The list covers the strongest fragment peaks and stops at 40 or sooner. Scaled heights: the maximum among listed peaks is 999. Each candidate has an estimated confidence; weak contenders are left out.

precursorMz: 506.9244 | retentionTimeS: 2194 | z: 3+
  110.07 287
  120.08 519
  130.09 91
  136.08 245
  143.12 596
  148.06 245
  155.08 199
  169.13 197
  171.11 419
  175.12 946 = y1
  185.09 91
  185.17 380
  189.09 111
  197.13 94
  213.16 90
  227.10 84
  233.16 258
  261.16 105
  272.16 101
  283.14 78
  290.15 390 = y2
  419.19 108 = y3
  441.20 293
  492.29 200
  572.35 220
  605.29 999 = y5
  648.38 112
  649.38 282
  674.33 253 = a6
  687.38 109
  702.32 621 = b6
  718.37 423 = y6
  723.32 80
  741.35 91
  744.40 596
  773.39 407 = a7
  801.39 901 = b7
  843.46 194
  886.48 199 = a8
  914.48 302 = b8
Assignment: MERDGLVIVSEDR
P(correct): 99%
Calculated mass: 1517.7508 Da
Cleavages seen: 6 of 12
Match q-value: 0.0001
Precursor neutral mass: 1517.751 Da
Order not shown by the fragments: M1-L6, V9-S10
Probably mixed in: GLVGDAVQVR (2+, m/z 507.29): 171.11 -> b2, 572.35 -> y5, 687.38 -> y6, 744.40 -> y7, 843.46 -> y8

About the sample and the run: Organism of origin: Microbacterium sp. Recorded for this sample: strain: HG3. Cleavage enzyme: trypsin. Source instrument: Q Exactive HF.